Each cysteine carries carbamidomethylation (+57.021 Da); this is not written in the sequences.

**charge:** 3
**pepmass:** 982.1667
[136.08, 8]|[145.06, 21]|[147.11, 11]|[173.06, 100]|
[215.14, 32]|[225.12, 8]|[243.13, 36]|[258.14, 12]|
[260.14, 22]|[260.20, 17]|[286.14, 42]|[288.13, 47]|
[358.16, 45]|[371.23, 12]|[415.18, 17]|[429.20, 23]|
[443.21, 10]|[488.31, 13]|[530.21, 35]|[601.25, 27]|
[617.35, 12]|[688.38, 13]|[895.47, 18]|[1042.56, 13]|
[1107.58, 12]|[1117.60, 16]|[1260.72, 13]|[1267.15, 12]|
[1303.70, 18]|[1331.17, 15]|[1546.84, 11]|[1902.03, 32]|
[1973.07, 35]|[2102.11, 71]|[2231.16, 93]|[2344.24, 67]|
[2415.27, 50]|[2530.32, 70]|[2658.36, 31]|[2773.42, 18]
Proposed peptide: (+43.01)-ELEDALEEAIELDKSTADKLAEVELK
Chance of being right: 90%
PTMs: carbamylation on the N-terminus; Precursor error: -1.0 ppm; Source protein: Tropomyosin (NEMVEDRAFT_v1g210012, A7SC63); Taxon: Nematostella vectensis; Stretches of unproven order: I10-L12, D13-K14, S15-L20, V23-E24
Matched peaks: a1 = 145.06 | y1 = 147.11 | b1 = 173.06 | int. LE-CO = 215.14 | int. LE-H2O = 225.12 | int. LE = 243.13 | a2 = 258.14 | y2 = 260.20 | b2 = 286.14 | int. LED = 358.16 | y3-H2O = 371.23 | b3 = 415.18 | int. LEDA = 429.20 | int. ALEE = 443.21 | y4 = 488.31 | b4 = 530.21 | b5 = 601.25 | y5 = 617.35 | y6 = 688.38 | y19-H2O²⁺ = 1042.56 | y20-NH3²⁺ = 1107.58 | y12 = 1303.70 | y14 = 1546.84 | y17 = 1902.03 | y18 = 1973.07 | y19 = 2102.11 | y20 = 2231.16 | y21 = 2344.24 | y22 = 2415.27 | y23 = 2530.32

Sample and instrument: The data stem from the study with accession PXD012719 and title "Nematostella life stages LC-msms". Derived from Nematostella vectensis. The digestion used trypsin. Source instrument: Q Exactive. Note that fragments of known charge are reported as if singly charged.